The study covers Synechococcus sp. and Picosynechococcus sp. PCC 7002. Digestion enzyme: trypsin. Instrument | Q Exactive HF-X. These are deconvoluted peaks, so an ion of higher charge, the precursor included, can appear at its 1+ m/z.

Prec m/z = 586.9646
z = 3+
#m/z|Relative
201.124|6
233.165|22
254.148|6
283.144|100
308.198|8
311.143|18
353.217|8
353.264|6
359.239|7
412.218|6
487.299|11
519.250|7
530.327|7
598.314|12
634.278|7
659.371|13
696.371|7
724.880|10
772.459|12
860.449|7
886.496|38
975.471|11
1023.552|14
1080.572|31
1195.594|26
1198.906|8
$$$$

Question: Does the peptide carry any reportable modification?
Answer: Nope.

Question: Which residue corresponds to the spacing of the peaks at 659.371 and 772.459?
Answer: Delta = 113.088; match: leucine or isoleucine (L/I) (residue mass 113.084).

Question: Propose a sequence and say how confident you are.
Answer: YFGPVDGHNLEELIR, 0.99

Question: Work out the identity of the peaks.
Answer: int. GPV at 254.148 | a(2)+ at 283.144 | b(2)+ at 311.143 | y(4)+ at 530.327 | y(10)++ at 598.314 | y(5)+ at 659.371 | y(12)++ at 696.371 | y(13)++ at 724.880 | y(6)+ at 772.459 | y(7)+ at 886.496 | y(8)+ at 1023.552 | y(9)+ at 1080.572 | y(10)+ at 1195.594

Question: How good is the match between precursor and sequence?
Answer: theoretical_mz=586.9652; error=-1.0 ppm.

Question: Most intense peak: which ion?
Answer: m/z 283.144 is labelled a(2)+, which refers to the first 2 residues (YF), charge 1+, minus CO.

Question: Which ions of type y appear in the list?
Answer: y4, y5, y6, y7, y8, y9, y10, y12 and y13.